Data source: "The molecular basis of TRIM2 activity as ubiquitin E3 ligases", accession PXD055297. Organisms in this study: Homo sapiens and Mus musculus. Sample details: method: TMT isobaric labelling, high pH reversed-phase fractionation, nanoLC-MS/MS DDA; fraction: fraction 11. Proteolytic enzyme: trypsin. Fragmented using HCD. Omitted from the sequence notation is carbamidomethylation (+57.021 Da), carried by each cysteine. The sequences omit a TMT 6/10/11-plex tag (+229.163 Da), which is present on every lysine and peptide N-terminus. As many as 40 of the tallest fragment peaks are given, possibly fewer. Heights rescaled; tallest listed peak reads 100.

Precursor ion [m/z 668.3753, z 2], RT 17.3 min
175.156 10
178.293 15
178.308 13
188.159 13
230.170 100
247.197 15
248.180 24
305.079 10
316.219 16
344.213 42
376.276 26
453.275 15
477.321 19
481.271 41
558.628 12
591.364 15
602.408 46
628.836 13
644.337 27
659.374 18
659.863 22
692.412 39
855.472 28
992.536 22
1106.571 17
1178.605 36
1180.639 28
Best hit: NHYTNTK
Estimated confidence: high, 99%
Calculated mass: 1334.7348 Da
Mass error: +0.9 ppm
Intensity explained: 63%
Fragment assignments: 230.17 [tag ion]; 316.22 [a1]; 344.21 [b1]; 376.28 [y1]; 453.28 [a2]; 477.32 [y2]; 481.27 [b2]; 591.36 [y3]; 644.34 [b3]; 659.37 [parent-H2O^2]; 659.86 [parent-NH3^2]; 692.41 [y4]; 855.47 [y5]; 992.54 [y6]